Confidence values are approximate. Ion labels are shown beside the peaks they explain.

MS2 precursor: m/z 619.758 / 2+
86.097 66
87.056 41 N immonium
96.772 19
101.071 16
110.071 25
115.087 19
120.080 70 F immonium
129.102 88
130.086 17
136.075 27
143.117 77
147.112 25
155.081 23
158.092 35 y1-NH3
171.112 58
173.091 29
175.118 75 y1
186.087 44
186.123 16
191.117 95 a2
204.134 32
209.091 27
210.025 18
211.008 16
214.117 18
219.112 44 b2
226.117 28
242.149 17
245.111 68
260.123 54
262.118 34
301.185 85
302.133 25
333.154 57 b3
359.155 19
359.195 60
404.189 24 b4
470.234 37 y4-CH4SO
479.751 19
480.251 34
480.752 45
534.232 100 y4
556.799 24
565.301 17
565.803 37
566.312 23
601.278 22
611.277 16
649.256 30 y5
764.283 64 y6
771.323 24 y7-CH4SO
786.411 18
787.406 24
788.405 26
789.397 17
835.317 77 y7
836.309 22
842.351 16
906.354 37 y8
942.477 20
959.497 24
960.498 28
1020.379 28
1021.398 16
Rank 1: AFNAADDPM(ox)DR, good, 95%
Modifications: oxidation on M9; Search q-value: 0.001

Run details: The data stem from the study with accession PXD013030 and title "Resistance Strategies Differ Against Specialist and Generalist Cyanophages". Sample details: organism: Synechococcus; treatment: cyanophage infection. Peptides were produced with trypsin as the protease. The measurements used Q Exactive as the mass spectrometer and HCD for fragmentation.